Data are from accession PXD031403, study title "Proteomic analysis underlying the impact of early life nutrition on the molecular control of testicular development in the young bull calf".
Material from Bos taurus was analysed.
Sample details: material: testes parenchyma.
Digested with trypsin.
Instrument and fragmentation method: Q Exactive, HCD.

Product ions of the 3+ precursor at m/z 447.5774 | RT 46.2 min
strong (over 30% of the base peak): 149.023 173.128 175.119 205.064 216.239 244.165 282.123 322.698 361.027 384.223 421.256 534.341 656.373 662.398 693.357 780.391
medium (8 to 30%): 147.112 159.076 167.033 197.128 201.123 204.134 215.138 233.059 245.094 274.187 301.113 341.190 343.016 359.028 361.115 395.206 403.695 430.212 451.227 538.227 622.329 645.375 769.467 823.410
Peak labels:
- 173.128: a2
- 656.373: y6
- 244.165: a3
- 201.123: b2
- 769.467: y7
- 147.112: y1
- 204.134: y2
- 341.190: y3
Leading candidate: LSANDAITTLHGK, secure
Modified residues: none
Formula: C57H97N17O20
Monoisotopic mass: 1339.7096 Da
Error: +0.6 ppm
Matched intensity: 17%
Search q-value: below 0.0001
Organism: Bos taurus
Order not shown by the fragments: L1-S2, A3-A6, T8-L10